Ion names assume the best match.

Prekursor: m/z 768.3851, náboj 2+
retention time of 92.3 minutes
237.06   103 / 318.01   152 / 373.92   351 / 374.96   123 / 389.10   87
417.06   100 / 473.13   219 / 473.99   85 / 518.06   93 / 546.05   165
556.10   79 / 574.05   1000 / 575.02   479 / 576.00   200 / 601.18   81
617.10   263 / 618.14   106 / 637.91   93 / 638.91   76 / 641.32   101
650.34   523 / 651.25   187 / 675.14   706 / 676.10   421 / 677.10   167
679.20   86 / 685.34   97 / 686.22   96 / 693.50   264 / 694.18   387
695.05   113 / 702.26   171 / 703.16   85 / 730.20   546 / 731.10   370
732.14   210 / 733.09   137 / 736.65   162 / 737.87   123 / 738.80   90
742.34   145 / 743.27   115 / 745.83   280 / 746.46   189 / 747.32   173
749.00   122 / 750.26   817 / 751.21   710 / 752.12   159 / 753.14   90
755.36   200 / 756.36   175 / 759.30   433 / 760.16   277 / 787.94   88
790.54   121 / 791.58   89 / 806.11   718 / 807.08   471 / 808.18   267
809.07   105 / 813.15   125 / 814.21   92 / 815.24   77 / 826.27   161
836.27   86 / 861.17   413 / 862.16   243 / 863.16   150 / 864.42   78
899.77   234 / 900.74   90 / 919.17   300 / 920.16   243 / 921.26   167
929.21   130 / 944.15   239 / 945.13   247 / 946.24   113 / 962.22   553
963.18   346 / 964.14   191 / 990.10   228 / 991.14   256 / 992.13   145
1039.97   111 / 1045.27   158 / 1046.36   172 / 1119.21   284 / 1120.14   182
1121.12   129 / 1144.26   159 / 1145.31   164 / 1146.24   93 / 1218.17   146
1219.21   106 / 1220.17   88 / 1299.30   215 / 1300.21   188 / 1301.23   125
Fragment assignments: y5 (574.05) | y7 (806.11) | y6 (675.14) | b9 (962.22) | b7 (730.20) | b12 2+ (650.34) | y5 13C (575.02) | y7 13C (807.08) | parent-H2O 2+ (759.30) | b8 (861.17) | y3 (373.92) | b9 13C (963.18) | y8 (919.17) | y10 (1119.21) | b6 (617.10) | b8 13C (862.16) | y4 (473.13) | y10 13C (1120.14) | b5 (546.05) | b3 (318.01) | y3 13C (374.96) | b6 13C (618.14) | b4 (417.06) | a5 (518.06) | a4 (389.10) | y4 13C (473.99) | y5-H2O (556.10)
Best candidate: FGIVEALMTTVHSM, high, 99%
Cleavages seen: 10 of 13; Measured neutral mass: 1534.756 Da; Termini: one end was not made by the enzyme; Residues the ladder does not order: F1-I3, S13-M14

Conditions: Peptides were produced with trypsin as the protease. Tandem mass spectra were obtained by CID. Fragment m/z values are accurate only to about 0.5.